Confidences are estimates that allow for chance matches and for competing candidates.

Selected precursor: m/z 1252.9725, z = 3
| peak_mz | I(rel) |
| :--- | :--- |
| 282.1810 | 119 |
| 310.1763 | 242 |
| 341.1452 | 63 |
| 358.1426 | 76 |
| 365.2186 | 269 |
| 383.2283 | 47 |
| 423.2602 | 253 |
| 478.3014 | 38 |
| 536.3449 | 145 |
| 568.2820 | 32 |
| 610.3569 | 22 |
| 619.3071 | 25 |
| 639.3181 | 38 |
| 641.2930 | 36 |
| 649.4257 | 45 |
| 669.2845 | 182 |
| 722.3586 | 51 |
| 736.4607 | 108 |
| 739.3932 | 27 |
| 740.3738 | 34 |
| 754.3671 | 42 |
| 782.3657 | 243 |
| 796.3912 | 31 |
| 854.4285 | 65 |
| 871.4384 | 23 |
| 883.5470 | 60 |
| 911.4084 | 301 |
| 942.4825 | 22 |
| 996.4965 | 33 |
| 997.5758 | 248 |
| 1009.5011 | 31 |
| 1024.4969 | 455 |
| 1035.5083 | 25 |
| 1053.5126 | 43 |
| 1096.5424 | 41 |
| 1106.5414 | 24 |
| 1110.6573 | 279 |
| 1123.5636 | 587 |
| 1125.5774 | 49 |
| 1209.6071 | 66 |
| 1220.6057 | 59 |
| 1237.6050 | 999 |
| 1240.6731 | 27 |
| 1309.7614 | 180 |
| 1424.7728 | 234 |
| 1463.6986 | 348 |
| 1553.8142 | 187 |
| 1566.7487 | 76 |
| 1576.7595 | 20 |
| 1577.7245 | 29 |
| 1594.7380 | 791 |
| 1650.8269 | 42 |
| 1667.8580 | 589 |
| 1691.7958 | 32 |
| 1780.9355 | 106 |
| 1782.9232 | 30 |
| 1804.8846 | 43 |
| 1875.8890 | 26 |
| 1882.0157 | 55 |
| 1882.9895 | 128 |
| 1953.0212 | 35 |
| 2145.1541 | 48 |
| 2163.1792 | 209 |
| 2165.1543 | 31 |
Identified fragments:
m/z 282.1810: int. PLA
m/z 310.1763: y2
m/z 341.1452: int. NPE
m/z 358.1426: int. PEM
m/z 383.2283: int. PLAT
m/z 423.2602: y3
m/z 536.3449: y4
m/z 568.2820: int. PEMPL
m/z 610.3569: int. PLATIN
m/z 619.3071: b11++
m/z 639.3181: int. PEMPLA
m/z 641.2930: a6
m/z 649.4257: y5
m/z 669.2845: b6
m/z 736.4607: y6
m/z 782.3657: b7
m/z 911.4084: b8
m/z 996.4965: a9
m/z 997.5758: y8
m/z 1024.4969: b9
m/z 1110.6573: y9
m/z 1123.5636: b10
m/z 1209.6071: a11
m/z 1237.6050: b11
m/z 1309.7614: y11
m/z 1424.7728: y12
m/z 1463.6986: b13
m/z 1553.8142: y13
m/z 1566.7487: a14
m/z 1576.7595: b14-H2O
m/z 1577.7245: b14-NH3
m/z 1594.7380: b14
m/z 1650.8269: y14-NH3
m/z 1667.8580: y14
m/z 1691.7958: b15
m/z 1780.9355: y15
m/z 1804.8846: b16
m/z 1875.8890: b17
m/z 1882.0157: y16
m/z 1953.0212: y17
m/z 2145.1541: y19-H2O
m/z 2163.1792: y19
Top hit: DLSSEHIEIVNPEMPLATINEDAQLNFSLIIYK
Confidence: 99%
Modifications: none; Chemical formula: C168H266N40O55S; Calculated monoisotopic mass: 3755.8968 Da; Intensity explained: 87%; Protein's organism: Helicobacter pylori

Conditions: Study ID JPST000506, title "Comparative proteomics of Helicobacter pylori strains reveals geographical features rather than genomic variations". The sample: organism: Helicobacter pylori. Protease used: trypsin.